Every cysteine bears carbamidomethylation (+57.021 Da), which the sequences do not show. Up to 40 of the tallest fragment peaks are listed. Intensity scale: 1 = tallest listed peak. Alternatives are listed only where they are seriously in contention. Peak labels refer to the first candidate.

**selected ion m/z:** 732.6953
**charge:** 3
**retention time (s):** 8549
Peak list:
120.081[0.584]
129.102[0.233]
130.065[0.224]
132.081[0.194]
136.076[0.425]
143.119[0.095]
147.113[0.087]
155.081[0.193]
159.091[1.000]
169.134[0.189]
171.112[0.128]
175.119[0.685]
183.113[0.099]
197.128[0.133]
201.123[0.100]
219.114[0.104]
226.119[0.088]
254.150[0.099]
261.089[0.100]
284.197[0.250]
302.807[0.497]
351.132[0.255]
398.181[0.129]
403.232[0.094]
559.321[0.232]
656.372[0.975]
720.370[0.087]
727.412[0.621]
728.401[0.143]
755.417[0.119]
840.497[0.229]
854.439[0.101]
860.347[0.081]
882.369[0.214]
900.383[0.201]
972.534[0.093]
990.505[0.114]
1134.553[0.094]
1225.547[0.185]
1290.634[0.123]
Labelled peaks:
120.081,imm. F
143.119,AV-CO internal
155.081,PG internal
169.134,PV-CO internal
171.112,AV internal
175.119,y1
197.128,PV internal
226.119,APG internal
254.150,PGV internal
261.089,EM internal
398.181,b8-H2O²⁺
403.232,y3
559.321,y5
656.372,y6
727.412,y7
840.497,y8
882.369,b9-H2O
900.383,b9
1225.547,b12
Match: GAVEHDGFSPVEMIAPGVIDR
Confidence: 0.90
PTMs: none
Chemical formula: C96H150N26O31S
Bond coverage: 8 of 20
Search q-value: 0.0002
Organism: Proteus mirabilis
Measured neutral mass: 2195.064 Da

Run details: The study covers Candida albicans and Proteus mirabilis HI4320. Experimental condition: strain: HI4320; medium: KBM cell culture medium; treatment: none (unconditioned medium); time: 5 h. Proteolytic enzyme: trypsin. MS/MS acquired on Q Exactive HF.